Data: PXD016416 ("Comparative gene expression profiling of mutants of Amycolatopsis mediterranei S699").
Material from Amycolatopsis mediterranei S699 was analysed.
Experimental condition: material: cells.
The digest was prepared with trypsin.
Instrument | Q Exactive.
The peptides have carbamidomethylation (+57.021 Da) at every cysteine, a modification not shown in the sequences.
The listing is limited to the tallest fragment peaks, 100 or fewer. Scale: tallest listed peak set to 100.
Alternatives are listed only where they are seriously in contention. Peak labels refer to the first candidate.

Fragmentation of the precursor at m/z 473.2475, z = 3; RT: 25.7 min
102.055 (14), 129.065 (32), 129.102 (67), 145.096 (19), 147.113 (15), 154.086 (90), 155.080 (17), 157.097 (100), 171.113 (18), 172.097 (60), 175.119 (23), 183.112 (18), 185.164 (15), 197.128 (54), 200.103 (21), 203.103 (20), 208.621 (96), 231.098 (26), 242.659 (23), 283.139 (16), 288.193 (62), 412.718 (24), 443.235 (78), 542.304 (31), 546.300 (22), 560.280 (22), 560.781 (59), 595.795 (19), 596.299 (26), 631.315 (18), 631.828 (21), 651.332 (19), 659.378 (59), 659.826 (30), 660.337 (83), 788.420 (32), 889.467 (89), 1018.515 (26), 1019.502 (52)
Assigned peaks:
- 147.113: y1+ +K
- 546.300: y4+ +NER
- 659.378: y5+ +L
- 788.420: y6+ +E
- 889.467: y7+ +T
- 1018.515: y8+ +E
- 560.280: y9++ +T
- 595.795: y10++ +A
- 631.315: y11++ +A
- 659.826: y12++ +G
- 157.097: b2+ +VG
- 651.332: y12-NH3++
- 129.102: a2+
- 200.103: internal-GAA
- 102.055: immonium E
- 596.299: y10++ isotope
Likeliest peptide: VGAATETELNERK
Confidence: 0.99
PTMs: none; Theoretical neutral mass: 1416.7209 Da; Precursor mass error: -0.1 ppm; Source protein: Chaperonin GroEL (groEL, A0A9R0U687); Residues: 379-391; Residues whose order the peaks leave open: N10-R12